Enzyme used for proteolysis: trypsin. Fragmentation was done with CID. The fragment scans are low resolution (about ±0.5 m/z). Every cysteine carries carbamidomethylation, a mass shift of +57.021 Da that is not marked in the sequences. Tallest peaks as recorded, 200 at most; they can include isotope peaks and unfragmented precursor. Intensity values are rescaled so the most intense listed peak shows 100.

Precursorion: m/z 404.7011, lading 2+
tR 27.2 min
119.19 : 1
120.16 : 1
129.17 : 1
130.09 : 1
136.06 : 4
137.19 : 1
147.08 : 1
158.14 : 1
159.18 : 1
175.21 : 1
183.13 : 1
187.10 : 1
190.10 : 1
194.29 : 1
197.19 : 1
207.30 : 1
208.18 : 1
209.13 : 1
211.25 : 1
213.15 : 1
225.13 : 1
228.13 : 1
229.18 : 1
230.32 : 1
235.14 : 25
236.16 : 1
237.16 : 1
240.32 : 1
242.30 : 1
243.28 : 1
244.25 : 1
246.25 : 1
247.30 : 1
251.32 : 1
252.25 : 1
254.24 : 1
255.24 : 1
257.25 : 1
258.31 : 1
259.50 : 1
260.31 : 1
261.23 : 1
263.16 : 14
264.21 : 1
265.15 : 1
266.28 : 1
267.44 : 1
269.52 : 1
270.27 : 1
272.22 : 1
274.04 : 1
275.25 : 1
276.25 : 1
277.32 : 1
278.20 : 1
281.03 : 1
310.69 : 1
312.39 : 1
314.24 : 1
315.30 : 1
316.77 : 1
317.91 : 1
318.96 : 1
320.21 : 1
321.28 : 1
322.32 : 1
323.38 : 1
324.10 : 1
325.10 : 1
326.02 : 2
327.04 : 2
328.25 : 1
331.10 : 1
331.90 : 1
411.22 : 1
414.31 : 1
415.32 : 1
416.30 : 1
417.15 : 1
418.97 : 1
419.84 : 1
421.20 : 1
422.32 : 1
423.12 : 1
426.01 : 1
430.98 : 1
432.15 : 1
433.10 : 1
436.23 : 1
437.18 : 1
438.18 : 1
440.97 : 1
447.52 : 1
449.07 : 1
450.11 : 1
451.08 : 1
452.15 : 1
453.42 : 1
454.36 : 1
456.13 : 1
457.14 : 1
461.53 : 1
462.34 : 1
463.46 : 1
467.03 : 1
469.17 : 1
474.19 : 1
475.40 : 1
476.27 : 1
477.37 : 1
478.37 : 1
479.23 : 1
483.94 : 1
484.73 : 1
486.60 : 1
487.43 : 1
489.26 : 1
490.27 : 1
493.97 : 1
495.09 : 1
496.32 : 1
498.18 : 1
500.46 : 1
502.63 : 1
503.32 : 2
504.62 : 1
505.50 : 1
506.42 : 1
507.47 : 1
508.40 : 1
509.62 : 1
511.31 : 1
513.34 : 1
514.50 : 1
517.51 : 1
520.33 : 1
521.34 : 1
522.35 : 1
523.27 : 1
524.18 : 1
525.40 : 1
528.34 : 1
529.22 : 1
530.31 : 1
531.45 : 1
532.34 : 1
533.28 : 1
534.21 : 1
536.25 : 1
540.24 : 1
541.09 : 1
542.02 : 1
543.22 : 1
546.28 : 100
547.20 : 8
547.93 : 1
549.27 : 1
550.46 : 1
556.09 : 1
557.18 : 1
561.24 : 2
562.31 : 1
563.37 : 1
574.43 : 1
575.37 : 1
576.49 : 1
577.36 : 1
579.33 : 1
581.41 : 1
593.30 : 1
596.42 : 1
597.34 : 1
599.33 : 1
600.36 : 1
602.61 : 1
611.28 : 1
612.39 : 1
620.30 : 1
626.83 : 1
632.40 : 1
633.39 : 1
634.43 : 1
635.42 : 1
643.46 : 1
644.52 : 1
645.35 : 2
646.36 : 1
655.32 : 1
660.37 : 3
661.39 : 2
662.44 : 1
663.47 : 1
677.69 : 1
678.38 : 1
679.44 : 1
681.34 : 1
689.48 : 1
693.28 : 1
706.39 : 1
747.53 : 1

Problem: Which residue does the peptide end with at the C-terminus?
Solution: That is arginine (R).

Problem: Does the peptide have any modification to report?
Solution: None to report.

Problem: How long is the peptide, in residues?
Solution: 7 amino acid residues.

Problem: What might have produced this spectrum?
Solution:
1. YVGEANR (confidence 95%)

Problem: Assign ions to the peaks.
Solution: a2+ at 235.14; b2+ at 263.16; y5+ at 546.28; y5+ 13C at 547.20